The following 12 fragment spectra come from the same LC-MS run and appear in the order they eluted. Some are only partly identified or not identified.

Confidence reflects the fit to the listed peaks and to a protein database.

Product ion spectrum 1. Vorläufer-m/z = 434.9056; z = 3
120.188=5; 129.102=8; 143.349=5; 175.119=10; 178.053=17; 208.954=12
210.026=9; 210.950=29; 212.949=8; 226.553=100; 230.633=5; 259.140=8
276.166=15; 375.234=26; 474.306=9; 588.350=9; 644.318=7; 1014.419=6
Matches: {"SDKIEAANVVTR": 0.99}
Modified residues: none
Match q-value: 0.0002
From protein: Amino acid/amide ABC transporter substrate-binding protein, HAAT family (TC 3.A.1.4.-) (SAMN02745226_00286, A0A1M7RX01)
Protein's organism: Fervidobacterium gondwanense
Identified fragments: 375.234 y3, 276.166 y2, 175.119 y1, 474.306 y4, 588.350 y5, 259.140 y2-NH3, 644.318 b6

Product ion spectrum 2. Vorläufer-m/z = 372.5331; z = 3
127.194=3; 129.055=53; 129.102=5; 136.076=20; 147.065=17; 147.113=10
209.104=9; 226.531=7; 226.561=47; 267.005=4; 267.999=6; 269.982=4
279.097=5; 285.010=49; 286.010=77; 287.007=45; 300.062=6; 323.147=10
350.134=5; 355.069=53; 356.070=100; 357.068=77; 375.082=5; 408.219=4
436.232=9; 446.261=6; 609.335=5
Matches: {"AHNLAYDAIK": 0.90}
Modified residues: none
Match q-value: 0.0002
From protein: Beta-glucosidase/6-phospho-beta-glucosidase/beta-galactosidase (SAMN02745226_00405, A0A1M7S144)
Protein's organism: Fervidobacterium gondwanense
Identified fragments: 136.076 imm(Y), 147.113 y1, 323.147 b3, 209.104 b2, 436.232 b4, 446.261 y4, 129.102 y1-H2O

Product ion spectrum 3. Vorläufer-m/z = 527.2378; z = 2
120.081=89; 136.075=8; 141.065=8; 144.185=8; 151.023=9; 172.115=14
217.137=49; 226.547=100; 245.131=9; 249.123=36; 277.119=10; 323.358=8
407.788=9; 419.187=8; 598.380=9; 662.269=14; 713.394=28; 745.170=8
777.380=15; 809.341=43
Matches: {"MIFNEDRE": 0.90}
Modified residues: none
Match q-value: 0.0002
From protein: dTDP-4-amino-4,6-dideoxygalactose transaminase (SAMN02745226_02003, A0A1M7THM4)
Protein's organism: Fervidobacterium gondwanense
Identified fragments: 120.081 imm(F), 217.137 a2, 809.341 y6, 662.269 y5, 245.131 b2, 419.187 y3

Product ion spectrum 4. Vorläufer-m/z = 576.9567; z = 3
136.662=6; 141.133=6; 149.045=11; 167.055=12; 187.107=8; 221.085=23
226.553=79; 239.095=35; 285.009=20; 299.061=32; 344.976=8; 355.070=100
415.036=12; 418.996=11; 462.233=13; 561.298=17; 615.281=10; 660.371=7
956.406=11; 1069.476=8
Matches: {"NVHYTPDEIVVSNGGK": 0.90}
Modified residues: none
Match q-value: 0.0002
From protein: L-aspartate aminotransferase apoenzyme (SAMN02745226_00886, A0A1M7SHX9)
Protein's organism: Fervidobacterium gondwanense
Identified fragments: 561.298 y6, 462.233 y5, 956.406 b8, 615.281 b5, 187.107 y2-NH3, 1069.476 b9, 660.371 y7

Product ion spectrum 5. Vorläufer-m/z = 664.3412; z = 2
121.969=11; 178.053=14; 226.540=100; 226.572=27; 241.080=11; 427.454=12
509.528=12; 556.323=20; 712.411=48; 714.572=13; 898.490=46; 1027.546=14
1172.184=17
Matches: {"ATQEWGVGPGAVR": 0.90}
Modified residues: none
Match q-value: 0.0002
From protein: 8-amino-7-ketopelargonate synthase (SAMN02745226_01147, A0A1M7SQR0)
Protein's organism: Fervidobacterium gondwanense
Identified fragments: 712.411 y8, 898.490 y9, 556.323 y6, 1027.546 y10

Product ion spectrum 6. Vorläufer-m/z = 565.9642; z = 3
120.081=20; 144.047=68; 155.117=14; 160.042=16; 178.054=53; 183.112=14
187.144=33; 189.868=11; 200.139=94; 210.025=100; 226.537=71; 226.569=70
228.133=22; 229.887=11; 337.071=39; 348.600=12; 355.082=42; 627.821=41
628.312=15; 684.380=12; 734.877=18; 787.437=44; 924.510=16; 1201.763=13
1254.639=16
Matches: {"NITIGSDAHSLNQIGR": 0.90}
Modified residues: none
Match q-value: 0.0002
From protein: Histidinol-phosphatase (SAMN02745226_01359, A0A1M7SYF6)
Protein's organism: Fervidobacterium gondwanense
Identified fragments: 200.139 a2, 787.437 y7, 627.821 y12(2+), 228.133 b2, 734.877 y14(2+), 924.510 y8, 1254.639 y12

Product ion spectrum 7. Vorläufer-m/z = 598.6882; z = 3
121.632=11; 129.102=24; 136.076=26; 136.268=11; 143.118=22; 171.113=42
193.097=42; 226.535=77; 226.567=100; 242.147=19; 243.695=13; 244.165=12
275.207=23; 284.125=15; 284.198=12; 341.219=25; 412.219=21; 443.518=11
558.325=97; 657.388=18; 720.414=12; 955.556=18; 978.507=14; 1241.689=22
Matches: {"IGIAVVGQTANLVPADKK": 0.90}
Modified residues: none
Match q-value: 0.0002
From protein: Pyrimidine-nucleoside phosphorylase (SAMN02745226_00145, A0A1M7RU53)
Protein's organism: Fervidobacterium gondwanense
Identified fragments: 558.325 y5, 171.113 b2, 341.219 internal-GIAV, 129.102 y1-H2O, 275.207 y2, 143.118 a2, 1241.689 y12, 412.219 internal-PADK, 657.388 y6, 955.556 y9, 284.125 internal-PAD, 720.414 y14(2+), 284.198 b3

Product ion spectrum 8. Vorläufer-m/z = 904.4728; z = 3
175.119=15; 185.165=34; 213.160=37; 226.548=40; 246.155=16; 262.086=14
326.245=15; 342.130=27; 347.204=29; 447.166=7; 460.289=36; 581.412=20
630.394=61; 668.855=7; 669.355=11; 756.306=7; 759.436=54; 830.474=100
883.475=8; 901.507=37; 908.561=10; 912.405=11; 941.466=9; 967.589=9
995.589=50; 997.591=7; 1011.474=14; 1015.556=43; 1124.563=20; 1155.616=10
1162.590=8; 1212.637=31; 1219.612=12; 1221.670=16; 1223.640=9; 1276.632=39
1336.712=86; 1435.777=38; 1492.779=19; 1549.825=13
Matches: {"VLLVRPETSPEDVGGM[+15.9949]NAAEGILTAR": 0.99}
Modified residues: oxidation on M16
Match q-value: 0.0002
From protein: Pyruvate, phosphate dikinase (SAMN02745226_00613, A0A1M7S7Q3)
Protein's organism: Fervidobacterium gondwanense
Identified fragments: 830.474 y8, 1336.712 b12, 630.394 y6, 759.436 y7, 995.589 b9, 1015.556 y10, 1276.632 y13, 1435.777 b13, 901.507 y9, 213.160 b2, 460.289 y4, 185.165 a2, 1212.637 y13-CH4SO, 347.204 y3, 342.130 internal-PED, 581.412 b5, 246.155 y2, 175.119 y1, 326.245 b3, 262.086 internal-M[+15.9949]N, 1549.825 b15, 1219.612 y12, 669.355 b12(2+) isotope, 908.561 b8, 1155.616 y12-CH4SO, 967.589 a9, 941.466 b18(2+), 1162.590 y11, 668.855 b12(2+)

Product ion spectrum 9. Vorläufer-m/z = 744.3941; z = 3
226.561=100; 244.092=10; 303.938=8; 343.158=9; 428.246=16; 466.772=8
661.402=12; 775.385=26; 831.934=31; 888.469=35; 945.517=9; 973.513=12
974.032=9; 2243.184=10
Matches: {"VGEGIILGTDATGDRDIPYLR": 0.90}
Modified residues: none
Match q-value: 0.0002
From protein: Predicted amino acid racemase (SAMN02745226_00680, A0A1M7SB12)
Protein's organism: Fervidobacterium gondwanense
Identified fragments: 888.469 y16(2+), 831.934 y15(2+), 775.385 y14(2+), 973.513 y18(2+), 661.402 y5, 244.092 internal-GEG, 343.158 b4, 466.772 y7(2+)

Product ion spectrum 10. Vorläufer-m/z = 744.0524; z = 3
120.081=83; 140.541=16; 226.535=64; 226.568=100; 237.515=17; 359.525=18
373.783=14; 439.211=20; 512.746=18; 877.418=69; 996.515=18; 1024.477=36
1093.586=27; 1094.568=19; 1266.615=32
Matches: {"RYLSENNFLEIETPYLTK": 0.60}
Identified fragments: 120.081 imm(F), 877.418 b7, 1024.477 b8, 1266.615 b10, 1093.586 y9, 439.211 b7(2+), 512.746 b8(2+)

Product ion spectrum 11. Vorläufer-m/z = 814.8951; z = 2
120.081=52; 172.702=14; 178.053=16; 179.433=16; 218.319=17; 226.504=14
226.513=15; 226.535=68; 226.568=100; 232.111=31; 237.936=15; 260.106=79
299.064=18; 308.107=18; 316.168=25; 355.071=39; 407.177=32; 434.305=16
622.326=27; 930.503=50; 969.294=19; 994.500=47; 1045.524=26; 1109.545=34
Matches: {"VC[+57.0215]FIDPFQGTVM[+15.9949]AK": 0.90}
Modified residues: carbamidomethylation on C2 and oxidation on M12
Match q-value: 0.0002
Identified fragments: 260.106 b2, 120.081 imm(F), 930.503 y9-CH4SO, 994.500 y9, 1109.545 y10, 407.177 b3, 232.111 a2, 622.326 y6

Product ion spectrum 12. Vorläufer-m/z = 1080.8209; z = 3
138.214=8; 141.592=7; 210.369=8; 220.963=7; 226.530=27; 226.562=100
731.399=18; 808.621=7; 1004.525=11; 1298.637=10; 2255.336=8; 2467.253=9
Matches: {"TC[+57.0215]NDTVSKETSSSDVIAM[+15.9949]FM[+15.9949]SWGGTLVER": 0.60}
Identified fragments: 731.399 y7, 1004.525 y9, 1298.637 y11

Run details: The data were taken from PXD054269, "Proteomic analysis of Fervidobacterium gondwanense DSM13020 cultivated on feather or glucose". Species sampled: Fervidobacterium gondwanense DSM 13020. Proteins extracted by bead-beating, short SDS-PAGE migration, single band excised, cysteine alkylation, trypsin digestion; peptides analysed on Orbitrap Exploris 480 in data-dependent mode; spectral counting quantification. The protease used was trypsin. The measurements were made on Orbitrap Exploris 480.